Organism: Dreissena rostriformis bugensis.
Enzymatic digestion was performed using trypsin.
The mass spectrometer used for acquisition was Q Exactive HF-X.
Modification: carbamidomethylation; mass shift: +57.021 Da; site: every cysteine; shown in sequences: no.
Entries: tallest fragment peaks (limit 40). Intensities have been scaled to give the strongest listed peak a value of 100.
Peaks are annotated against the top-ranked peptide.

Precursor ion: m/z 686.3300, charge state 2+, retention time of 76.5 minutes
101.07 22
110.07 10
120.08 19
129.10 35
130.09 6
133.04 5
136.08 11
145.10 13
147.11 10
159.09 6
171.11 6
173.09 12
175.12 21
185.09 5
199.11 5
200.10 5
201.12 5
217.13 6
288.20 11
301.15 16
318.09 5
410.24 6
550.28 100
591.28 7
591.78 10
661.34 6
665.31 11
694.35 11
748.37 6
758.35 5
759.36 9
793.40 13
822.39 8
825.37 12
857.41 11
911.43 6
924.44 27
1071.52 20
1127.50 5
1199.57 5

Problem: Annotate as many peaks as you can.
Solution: 175.12 -> y1, 550.28 -> y4, 665.31 -> y5, 793.40 -> y6, 924.44 -> y7, 1071.52 -> y8, 1199.57 -> y9, 173.09 -> b2, 301.15 -> b3, 822.39 -> b7, 591.28 -> y9-H2O²⁺, 591.78 -> y9-NH3²⁺, 145.10 -> a2, 200.10 -> int AQ, 101.07 -> immonium Q, 120.08 -> immonium F

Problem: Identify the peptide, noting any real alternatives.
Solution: TAQFMKDPMFR
Chance of being right: 99%
Alternatives: none in contention

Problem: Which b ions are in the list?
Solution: b2, b3 and b7.

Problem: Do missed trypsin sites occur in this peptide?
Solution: 1, located after K6.

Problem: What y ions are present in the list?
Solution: y1, y4, y5, y6, y7, y8 and y9.

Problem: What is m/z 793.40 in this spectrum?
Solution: The peak at m/z 793.40 belongs to y6, i.e. the last 6 residues (KDPMFR), charge 1+.